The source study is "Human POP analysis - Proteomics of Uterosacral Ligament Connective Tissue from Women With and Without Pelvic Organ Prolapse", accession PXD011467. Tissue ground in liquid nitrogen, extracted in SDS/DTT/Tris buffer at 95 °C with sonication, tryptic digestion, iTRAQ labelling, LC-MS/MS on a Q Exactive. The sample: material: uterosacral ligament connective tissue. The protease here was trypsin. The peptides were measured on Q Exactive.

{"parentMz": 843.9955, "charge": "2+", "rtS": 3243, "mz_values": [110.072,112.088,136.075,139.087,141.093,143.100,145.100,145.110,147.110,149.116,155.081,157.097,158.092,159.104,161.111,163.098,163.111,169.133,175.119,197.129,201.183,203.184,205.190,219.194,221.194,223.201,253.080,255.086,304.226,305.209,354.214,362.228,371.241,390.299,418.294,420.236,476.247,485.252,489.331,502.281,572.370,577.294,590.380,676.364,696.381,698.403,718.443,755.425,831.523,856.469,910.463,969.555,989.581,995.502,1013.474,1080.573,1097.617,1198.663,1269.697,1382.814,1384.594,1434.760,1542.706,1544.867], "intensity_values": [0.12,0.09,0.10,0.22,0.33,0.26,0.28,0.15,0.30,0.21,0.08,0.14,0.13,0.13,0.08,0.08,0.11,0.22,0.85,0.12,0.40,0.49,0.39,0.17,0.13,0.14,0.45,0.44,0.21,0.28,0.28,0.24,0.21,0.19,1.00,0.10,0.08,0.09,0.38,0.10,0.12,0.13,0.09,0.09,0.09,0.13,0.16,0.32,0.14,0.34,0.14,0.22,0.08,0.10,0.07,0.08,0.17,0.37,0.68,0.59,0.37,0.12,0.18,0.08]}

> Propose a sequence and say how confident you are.
1) [iTRAQ8plex]-LATQLTGPVMPVR [0.99]

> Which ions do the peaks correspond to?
[(112.088, "imm(R-NH3)"), (155.081, "internal GP"), (158.092, "y1-NH3"), (169.133, "internal PV-CO"), (175.119, "y1"), (197.129, "internal PV"), (354.214, "y3-NH3"), (371.241, "y3"), (390.299, "a1"), (418.294, "b1"), (485.252, "y4-NH3"), (489.331, "b2"), (502.281, "y4"), (572.370, "b3-H2O"), (590.380, "b3"), (698.403, "y6"), (718.443, "b4"), (755.425, "y7"), (831.523, "b5"), (856.469, "y8"), (969.555, "y9"), (989.581, "b7"), (1080.573, "y10-NH3"), (1097.617, "y10"), (1198.663, "y11"), (1269.697, "y12")]

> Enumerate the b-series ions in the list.
b1, b2, b3, b4, b5 and b7.